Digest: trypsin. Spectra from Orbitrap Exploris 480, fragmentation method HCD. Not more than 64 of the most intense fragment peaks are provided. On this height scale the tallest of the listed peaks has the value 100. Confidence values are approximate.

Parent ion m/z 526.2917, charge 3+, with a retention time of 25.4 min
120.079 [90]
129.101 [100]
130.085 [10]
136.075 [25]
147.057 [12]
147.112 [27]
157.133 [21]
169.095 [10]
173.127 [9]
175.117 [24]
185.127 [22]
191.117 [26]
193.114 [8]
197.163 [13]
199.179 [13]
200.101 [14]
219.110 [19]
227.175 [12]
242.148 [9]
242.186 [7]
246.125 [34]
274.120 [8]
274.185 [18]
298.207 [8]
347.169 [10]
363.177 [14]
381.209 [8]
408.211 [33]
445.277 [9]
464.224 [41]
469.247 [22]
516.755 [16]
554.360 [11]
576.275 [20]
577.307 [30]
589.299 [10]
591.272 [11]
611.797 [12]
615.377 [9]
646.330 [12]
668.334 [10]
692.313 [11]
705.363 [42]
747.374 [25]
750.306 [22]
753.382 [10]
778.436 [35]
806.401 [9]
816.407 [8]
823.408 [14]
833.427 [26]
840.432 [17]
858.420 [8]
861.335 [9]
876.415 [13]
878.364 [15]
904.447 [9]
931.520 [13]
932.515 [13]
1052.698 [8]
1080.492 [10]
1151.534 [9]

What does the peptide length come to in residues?
It has 15 residues.

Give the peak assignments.
y1+ = 147.112, y3+ = 381.209, y5+ = 589.299, y6+ = 646.330, y7+ = 747.374, y8+ = 876.415, y10+ = 1080.492, y11+ = 1151.534, y11++ = 576.275, y12++ = 611.797, y13++ = 668.334, b2+ = 242.186, b6+ = 554.360, b9+ = 931.520, y1-H2O+ = 129.101, y1-NH3+ = 130.085, y8-H2O+ = 858.420, internal AAG = 200.101, internal AAGF = 347.169, immonium F = 120.079, immonium Y = 136.075, b9+ isotope = 932.515

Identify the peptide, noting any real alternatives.
KLIAAGFETGHAYAK (confidence 90%)

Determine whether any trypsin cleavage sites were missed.
The enzyme failed to cut after K1, giving a count of 1.

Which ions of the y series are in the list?
y1, y3, y5, y6, y7, y8, y10, y11, y12 and y13.

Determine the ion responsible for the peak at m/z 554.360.
The ion b6+ accounts for m/z 554.360: the first 6 residues (KLIAAG), charge 1+.

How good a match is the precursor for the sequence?
Error +7.8 ppm vs. calculated m/z 526.2876.